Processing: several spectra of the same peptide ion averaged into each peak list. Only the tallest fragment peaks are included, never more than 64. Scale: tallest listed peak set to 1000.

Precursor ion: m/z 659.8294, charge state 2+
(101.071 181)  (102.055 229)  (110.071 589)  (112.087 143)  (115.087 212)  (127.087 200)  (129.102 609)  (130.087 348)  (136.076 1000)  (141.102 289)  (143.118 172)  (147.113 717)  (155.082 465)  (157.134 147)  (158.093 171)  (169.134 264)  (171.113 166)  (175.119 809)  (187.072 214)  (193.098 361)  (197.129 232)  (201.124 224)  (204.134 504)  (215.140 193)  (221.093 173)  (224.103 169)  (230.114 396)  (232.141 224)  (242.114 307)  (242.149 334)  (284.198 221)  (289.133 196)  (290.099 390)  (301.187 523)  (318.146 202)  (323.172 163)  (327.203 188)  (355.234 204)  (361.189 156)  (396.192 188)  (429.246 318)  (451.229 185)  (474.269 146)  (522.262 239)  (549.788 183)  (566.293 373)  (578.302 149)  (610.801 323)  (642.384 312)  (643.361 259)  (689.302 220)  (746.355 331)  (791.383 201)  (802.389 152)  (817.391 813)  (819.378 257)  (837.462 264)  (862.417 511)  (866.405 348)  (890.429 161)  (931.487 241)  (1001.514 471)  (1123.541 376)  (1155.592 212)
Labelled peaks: imm. Q at 101.071, imm. H at 110.071, imm. Y at 136.076, a2+ at 193.098, b2+ at 221.093, b3+ at 318.146, y4+ at 451.229, y5+ at 522.262, y11++ at 549.788, y12++ at 578.302, y7+ at 746.355, y8+ at 817.391, y10+ at 1001.514, y12+ at 1155.592
Peptide call: YGPALASHAPQGK, carrying a sodium ion in place of a proton (+21.982 Da) at an undetermined site [99%]
Source protein: Phosphoribosylformylglycinamidine synthase (purL, P15254)

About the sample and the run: Sample origin: Escherichia coli. Precursor fragmentation: HCD.